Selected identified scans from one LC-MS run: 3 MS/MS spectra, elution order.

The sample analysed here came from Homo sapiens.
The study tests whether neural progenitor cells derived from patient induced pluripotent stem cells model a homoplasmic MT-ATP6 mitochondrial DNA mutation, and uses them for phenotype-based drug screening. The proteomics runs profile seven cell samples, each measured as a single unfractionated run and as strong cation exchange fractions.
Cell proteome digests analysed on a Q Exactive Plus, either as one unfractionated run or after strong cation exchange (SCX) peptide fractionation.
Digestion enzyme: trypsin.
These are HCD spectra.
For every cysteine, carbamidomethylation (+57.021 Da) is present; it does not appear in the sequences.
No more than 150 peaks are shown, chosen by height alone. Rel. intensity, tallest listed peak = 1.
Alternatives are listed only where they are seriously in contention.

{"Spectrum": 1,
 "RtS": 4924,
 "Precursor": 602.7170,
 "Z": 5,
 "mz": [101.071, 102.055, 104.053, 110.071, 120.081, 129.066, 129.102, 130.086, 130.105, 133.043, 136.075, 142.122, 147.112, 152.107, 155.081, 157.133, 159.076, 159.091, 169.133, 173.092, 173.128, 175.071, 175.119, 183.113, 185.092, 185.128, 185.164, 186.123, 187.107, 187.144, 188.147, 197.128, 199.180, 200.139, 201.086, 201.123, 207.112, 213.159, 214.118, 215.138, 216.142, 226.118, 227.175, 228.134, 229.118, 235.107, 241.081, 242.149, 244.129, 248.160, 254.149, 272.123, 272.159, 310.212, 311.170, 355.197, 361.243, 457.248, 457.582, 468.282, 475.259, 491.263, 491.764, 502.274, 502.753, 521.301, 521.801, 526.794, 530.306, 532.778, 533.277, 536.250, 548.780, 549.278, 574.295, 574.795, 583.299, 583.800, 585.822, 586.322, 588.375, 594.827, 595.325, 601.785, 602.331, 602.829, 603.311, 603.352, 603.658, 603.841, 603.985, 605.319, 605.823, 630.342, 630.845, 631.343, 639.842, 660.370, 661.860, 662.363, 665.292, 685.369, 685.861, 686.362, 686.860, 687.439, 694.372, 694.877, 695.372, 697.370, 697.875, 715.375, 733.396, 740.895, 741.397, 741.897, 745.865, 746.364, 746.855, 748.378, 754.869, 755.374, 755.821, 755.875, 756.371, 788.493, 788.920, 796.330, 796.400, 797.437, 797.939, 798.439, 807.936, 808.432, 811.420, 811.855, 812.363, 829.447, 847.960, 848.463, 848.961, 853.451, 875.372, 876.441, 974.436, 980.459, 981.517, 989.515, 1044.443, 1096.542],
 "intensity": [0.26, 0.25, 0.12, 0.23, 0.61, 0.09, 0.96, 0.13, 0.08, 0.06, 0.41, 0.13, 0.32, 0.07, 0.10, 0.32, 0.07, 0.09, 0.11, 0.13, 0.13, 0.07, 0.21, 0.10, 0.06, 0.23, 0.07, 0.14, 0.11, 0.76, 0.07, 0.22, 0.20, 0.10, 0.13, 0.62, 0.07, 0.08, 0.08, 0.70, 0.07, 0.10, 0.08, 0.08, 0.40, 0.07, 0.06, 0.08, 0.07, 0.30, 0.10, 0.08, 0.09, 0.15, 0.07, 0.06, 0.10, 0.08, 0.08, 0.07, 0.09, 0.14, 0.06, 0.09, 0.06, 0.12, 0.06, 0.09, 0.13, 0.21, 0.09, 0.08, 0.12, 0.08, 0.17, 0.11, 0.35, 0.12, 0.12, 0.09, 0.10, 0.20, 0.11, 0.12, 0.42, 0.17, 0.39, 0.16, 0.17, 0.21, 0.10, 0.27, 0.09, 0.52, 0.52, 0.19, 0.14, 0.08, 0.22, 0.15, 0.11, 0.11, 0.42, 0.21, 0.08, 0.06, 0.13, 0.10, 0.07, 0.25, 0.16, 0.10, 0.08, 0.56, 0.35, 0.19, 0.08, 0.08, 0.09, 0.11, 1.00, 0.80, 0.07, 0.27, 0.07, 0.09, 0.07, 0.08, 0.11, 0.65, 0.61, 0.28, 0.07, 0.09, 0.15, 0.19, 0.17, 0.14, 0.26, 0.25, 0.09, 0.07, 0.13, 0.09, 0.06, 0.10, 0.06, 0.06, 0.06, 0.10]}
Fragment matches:
| m/z | ion |
|---|---|
| 147.112 | y1 |
| 248.160 | y2 |
| 361.243 | y3 |
| 588.375 | y5 |
| 687.439 | y6 |
| 530.306 | y9^2 |
| 594.827 | y10^2 |
| 630.342 | y11^2 |
| 694.372 | y12^2 |
| 200.139 | b2 |
| 808.432 | b7 |
| 532.778 | b9^2 |
| 583.299 | b10^2 |
| 639.842 | b11^2 |
| 754.869 | b13^2 |
| 811.420 | b14^2 |
| 129.102 | y1-H2O |
| 130.086 | y1-NH3 |
| 521.301 | y9-H2O^2 |
| 585.822 | y10-H2O^2 |
| 685.369 | y12-H2O^2 |
| 685.861 | y12-NH3^2 |
| 183.113 | b2-NH3 |
| 574.295 | b10-H2O^2 |
| 745.865 | b13-H2O^2 |
| 101.071 | Imm-Q |
| 102.055 | Imm-E |
| 110.071 | Imm-H |
| 130.105 | y1-H2O iso1 |
| 521.801 | y9-H2O^2 iso1 |
| 533.277 | b9^2 iso1 |
| 574.795 | b10-H2O^2 iso1 |
| 583.800 | b10^2 iso1 |
| 586.322 | y10-H2O^2 iso1 |
| 595.325 | y10^2 iso1 |
| 630.845 | y11^2 iso1 |
| 631.343 | y11^2 iso2 |
| 686.362 | y12-NH3^2 iso1 |
| 686.860 | y12-NH3^2 iso2 |
| 694.877 | y12^2 iso1 |
| 695.372 | y12^2 iso2 |
| 746.364 | b13-H2O^2 iso1 |
| 755.374 | b13^2 iso1 |
| 755.875 | b13^2 iso2 |
| 756.371 | b13^2 iso3 |
Proposed peptide: KALQETHQQTLDDLQAEEDKVNILTK selected as M+1 0.90

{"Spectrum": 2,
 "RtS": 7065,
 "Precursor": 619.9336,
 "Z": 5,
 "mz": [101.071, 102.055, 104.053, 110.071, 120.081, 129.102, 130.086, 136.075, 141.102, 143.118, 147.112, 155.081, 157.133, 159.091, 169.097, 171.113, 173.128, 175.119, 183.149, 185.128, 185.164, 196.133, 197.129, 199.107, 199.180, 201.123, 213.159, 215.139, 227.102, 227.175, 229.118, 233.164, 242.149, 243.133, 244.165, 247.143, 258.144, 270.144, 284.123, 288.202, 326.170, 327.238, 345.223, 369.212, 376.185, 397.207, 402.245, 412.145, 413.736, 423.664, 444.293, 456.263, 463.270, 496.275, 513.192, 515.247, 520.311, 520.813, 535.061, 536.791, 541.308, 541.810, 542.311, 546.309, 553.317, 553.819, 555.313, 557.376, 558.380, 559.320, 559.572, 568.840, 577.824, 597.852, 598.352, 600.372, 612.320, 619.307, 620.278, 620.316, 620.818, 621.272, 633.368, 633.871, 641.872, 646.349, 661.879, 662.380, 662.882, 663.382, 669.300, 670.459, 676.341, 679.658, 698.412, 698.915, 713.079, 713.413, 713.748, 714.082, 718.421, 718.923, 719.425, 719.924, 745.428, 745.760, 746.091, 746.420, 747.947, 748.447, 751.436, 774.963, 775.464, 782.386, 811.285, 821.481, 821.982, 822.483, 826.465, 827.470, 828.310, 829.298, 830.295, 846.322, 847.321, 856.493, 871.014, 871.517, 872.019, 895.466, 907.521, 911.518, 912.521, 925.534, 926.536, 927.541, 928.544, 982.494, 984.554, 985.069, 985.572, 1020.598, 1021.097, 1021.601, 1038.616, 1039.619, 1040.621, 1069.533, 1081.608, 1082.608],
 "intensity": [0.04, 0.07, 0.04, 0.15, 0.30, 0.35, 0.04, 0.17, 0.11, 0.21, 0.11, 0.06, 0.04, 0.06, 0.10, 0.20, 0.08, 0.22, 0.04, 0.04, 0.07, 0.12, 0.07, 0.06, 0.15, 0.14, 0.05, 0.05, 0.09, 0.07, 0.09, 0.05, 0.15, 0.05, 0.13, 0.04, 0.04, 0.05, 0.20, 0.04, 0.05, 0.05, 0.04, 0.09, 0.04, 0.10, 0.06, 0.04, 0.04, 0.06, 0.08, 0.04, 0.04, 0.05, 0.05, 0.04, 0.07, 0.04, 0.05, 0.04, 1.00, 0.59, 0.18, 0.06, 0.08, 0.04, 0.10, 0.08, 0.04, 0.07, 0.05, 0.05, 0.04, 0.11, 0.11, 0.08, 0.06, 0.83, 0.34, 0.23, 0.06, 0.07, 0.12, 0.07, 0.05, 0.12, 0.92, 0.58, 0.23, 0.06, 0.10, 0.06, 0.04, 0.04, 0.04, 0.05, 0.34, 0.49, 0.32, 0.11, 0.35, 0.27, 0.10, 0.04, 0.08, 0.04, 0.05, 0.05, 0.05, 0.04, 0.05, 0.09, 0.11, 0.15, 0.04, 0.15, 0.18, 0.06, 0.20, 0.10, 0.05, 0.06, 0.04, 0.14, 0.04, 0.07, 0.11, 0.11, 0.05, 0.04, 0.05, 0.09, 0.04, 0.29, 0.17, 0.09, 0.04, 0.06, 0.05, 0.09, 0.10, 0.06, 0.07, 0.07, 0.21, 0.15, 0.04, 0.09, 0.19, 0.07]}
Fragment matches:
| m/z | ion |
|---|---|
| 175.119 | y1 |
| 911.518 | y7 |
| 456.263 | y7^2 |
| 520.311 | y8^2 |
| 577.824 | y9^2 |
| 641.872 | y10^2 |
| 698.412 | y11^2 |
| 747.947 | y12^2 |
| 821.481 | y13^2 |
| 871.014 | y14^2 |
| 985.069 | y16^2 |
| 1020.598 | y17^2 |
| 713.079 | y18^3 |
| 846.322 | b8 |
| 412.145 | b4-H2O |
| 513.192 | b5-H2O |
| 828.310 | b8-H2O |
| 829.298 | b8-NH3 |
| 102.055 | a1 |
| 101.071 | Imm-Q |
| 110.071 | Imm-H |
| 120.081 | Imm-F |
| 520.813 | y8^2 iso1 |
| 698.915 | y11^2 iso1 |
| 713.413 | y18^3 iso1 |
| 713.748 | y18^3 iso2 |
| 714.082 | y18^3 iso3 |
| 748.447 | y12^2 iso1 |
| 821.982 | y13^2 iso1 |
| 822.483 | y13^2 iso2 |
| 830.295 | b8-NH3 iso1 |
| 847.321 | b8 iso1 |
| 871.517 | y14^2 iso1 |
| 872.019 | y14^2 iso2 |
| 912.521 | y7 iso1 |
| 985.572 | y16^2 iso1 |
| 1021.097 | y17^2 iso1 |
| 1021.601 | y17^2 iso2 |
Proposed peptide: EGDQTSNNIPADIVFVLKDKPHNIFKR 0.90

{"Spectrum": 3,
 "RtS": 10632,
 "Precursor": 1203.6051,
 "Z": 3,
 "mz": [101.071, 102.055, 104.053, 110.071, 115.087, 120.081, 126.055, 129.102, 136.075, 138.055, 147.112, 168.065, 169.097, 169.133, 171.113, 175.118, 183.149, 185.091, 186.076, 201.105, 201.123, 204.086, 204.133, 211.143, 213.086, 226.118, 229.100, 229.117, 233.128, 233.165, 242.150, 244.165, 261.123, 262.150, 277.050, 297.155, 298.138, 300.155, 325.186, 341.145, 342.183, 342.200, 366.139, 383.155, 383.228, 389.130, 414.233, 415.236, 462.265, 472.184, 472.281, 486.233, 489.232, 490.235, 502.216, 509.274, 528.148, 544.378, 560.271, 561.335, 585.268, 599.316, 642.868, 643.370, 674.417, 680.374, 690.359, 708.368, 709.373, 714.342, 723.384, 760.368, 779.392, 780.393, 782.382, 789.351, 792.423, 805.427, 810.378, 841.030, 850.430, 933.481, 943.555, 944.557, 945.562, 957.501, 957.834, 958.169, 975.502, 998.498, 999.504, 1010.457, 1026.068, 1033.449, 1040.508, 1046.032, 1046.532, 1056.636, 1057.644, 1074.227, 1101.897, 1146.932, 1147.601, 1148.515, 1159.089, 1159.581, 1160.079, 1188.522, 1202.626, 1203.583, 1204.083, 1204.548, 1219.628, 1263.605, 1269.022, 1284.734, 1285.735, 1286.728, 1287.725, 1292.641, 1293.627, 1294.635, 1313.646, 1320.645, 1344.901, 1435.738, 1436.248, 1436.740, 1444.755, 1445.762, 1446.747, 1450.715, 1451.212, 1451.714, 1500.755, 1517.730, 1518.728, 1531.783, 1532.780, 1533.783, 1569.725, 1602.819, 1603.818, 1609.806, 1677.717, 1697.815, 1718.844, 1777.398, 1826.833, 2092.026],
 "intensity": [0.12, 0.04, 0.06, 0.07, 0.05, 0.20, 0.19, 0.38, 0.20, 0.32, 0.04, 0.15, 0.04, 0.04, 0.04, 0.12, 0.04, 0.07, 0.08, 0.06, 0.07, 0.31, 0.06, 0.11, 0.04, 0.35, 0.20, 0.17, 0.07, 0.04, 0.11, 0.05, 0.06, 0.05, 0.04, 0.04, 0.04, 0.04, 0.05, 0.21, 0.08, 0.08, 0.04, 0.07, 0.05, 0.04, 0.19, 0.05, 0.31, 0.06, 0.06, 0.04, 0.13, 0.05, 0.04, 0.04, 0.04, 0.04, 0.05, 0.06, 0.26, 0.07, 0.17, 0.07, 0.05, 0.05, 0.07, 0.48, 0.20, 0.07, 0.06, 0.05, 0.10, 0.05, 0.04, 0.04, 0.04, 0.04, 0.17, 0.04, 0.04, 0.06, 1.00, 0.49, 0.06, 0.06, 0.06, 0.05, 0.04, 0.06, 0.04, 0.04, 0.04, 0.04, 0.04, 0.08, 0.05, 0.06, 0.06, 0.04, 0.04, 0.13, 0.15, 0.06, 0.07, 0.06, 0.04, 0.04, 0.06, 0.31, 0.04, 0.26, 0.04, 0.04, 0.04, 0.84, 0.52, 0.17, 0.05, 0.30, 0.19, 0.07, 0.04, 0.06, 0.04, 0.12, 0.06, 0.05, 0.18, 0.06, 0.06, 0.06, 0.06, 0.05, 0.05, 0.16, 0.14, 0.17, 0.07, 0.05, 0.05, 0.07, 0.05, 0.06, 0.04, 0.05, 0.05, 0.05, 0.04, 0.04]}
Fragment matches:
| m/z | ion |
|---|---|
| 175.118 | y1 |
| 262.150 | y2 |
| 462.265 | y4 |
| 561.335 | y5 |
| 674.417 | y6 |
| 943.555 | y9 |
| 472.281 | y9^2 |
| 1056.636 | y10 |
| 1284.734 | y12 |
| 642.868 | y12^2 |
| 1444.755 | y13 |
| 1531.783 | y14 |
| 1602.819 | y15 |
| 1046.032 | y19^2 |
| 1450.715 | y27^2 |
| 708.368 | b6 |
| 805.427 | b7 |
| 933.481 | b9 |
| 1292.641 | b12 |
| 1517.730 | b14 |
| 850.430 | y16-H2O^2 |
| 690.359 | b6-H2O |
| 680.374 | a6 |
| 183.149 | LP-CO internal |
| 201.105 | PM-CO internal |
| 201.123 | SL internal |
| 211.143 | LP internal |
| 226.118 | PQ internal |
| 229.100 | PM internal |
| 229.117 | LD internal |
| 233.128 | PY-CO internal |
| 261.123 | PY internal |
| 300.155 | LDA internal |
| 325.186 | VPGA internal |
| 341.145 | PGAD internal |
| 342.183 | MLP internal |
| 383.228 | LPTA internal |
| 389.130 | CPM internal |
| 414.233 | KEGV internal |
| 472.184 | PGADM internal |
| 486.233 | PQPY internal |
| 489.232 | PYLD internal |
| 502.216 | CPML internal |
| 560.271 | PYLDA internal |
| 585.268 | PGADML internal |
| 599.316 | PQPYL internal |
| 714.342 | PQPYLD internal |
| 101.071 | Imm-Q |
| 102.055 | Imm-E |
| 104.053 | Imm-M |
| 120.081 | Imm-F |
| 136.075 | Imm-Y |
| 415.236 | KEGV internal iso1 |
| 490.235 | PYLD internal iso1 |
| 643.370 | y12^2 iso1 |
| 709.373 | b6 iso1 |
| 944.557 | y9 iso1 |
| 945.562 | y9 iso2 |
| 1046.532 | y19^2 iso1 |
| 1057.644 | y10 iso1 |
| 1285.735 | y12 iso1 |
| 1286.728 | y12 iso2 |
| 1287.725 | y12 iso3 |
| 1445.762 | y13 iso1 |
| 1451.212 | y27^2 iso1 |
| 1451.714 | y27^2 iso2 |
| 1518.728 | b14 iso1 |
| 1532.780 | y14 iso1 |
| 1533.783 | y14 iso2 |
| 1603.818 | y15 iso1 |
Proposed peptide: FFKEGVPGADMLPQPYLDASCPMLPTALVSLSR selected as M+1 0.90